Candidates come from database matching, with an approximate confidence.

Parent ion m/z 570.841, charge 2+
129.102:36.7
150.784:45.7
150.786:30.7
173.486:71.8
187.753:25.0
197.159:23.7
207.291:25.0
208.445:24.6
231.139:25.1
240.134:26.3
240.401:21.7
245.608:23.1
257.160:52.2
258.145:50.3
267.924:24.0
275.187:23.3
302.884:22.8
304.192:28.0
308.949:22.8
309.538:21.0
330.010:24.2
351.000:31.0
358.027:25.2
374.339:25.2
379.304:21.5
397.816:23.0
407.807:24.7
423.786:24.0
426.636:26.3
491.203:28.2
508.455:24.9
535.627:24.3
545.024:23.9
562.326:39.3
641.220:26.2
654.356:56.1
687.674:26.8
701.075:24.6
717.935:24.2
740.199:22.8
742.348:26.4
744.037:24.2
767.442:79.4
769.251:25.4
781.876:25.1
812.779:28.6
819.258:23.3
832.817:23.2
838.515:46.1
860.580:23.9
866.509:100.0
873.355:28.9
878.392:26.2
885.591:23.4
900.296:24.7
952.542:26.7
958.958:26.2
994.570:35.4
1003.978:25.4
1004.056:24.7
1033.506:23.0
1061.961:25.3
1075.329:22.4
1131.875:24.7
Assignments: 654.356 -> b6 | 767.442 -> b7 | 866.509 -> b8 | 994.570 -> b9 | 129.102 -> y1-H2O | 257.160 -> y2-H2O | 258.145 -> y2-NH3 | 838.515 -> a8 | 562.326 -> precursor-NH3 2+
Putative peptide: RPEASLLVQK (prob. 90%)
Formula: C50H89N15O15; Calculated monoisotopic mass: 1139.6663 Da; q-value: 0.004; Protein: Uncharacterized protein (CHLRE_11g475850v5, A8JFP5); Position in protein: 158-167; Organism: Chlamydomonas reinhardtii; Observed mass: 1139.667 Da; Order taken from the database: R1-L6

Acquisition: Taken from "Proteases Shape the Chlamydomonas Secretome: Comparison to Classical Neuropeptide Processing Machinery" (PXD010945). Biological source: Chlamydomonas reinhardtii. Recorded for this sample: material: soluble secretome of mating gametes; extract: SDS-PAGE gel slice, tryptic digest. The protein sample was treated with trypsin for digestion. Analysis was carried out on Orbitrap Fusion.